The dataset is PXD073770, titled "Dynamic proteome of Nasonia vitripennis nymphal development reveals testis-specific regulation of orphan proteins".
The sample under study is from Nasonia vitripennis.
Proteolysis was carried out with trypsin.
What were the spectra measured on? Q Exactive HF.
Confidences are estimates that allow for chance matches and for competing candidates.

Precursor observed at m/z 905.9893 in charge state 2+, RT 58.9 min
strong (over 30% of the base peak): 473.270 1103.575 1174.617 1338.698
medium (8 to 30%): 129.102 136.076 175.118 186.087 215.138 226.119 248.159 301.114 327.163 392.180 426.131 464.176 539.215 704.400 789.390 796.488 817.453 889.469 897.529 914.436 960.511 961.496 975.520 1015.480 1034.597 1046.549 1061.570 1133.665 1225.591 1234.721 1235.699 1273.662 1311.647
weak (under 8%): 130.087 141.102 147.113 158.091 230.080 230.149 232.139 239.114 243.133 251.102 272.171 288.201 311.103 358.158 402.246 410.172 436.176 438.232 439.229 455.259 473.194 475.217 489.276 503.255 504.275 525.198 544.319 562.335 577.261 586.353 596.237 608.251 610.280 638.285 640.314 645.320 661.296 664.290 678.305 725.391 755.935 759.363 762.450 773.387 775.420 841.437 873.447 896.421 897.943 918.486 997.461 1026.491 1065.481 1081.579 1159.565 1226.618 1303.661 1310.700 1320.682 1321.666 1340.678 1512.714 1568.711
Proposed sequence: NADYITVHTPLIPQTK [99%]
Modified residues: none
Elemental formula: C82H131N21O25
Precursor mass error: +0.9 ppm
Explained intensity: 49%
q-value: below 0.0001
Precursor neutral mass: 1809.964 Da
Residues whose order the peaks leave open: N1-A2, P10-L11, P13-Q14
Fragment ions:
ion	m/z
y4+	473.270
b12+	1338.698
y9+	1034.597
y7+	796.488
b9+	1015.480
b3+	301.114
b4+	464.176
b2+	186.087
y2+	248.159
y11+	1234.721
immonium Y	136.076
y1-H2O+	129.102
PQ internal	226.119
y8+	897.529
b8+	914.436
y10+	1133.665
PQT internal	327.163
IT internal	215.138
b12-NH3+	1321.666
b5+	577.261
y1+	147.113
b12-H2O+	1320.682
a2+	158.091
b7-H2O+	759.363
b6+	678.305
y5+	586.353
y4-H2O+	455.259
TVHT internal	439.229
HT internal	239.114
y13++	755.935
a12+	1310.700
y2-H2O+	230.149
b8-H2O+	896.421
b9-H2O+	997.461
y1-NH3+	130.087
Another precursor seems to contribute: IDYM[Oxidation]VAGAGTGGTISGIGR (2+), giving y1+ 175.118, y2+ 232.139, b3+ 392.180, y4+ 402.246, y5+ 489.276, b4+ 539.215, b5+ 638.285, y9+ 817.453, y11+ 975.520, y12+ 1046.549, y13+ 1103.575, y14+ 1174.617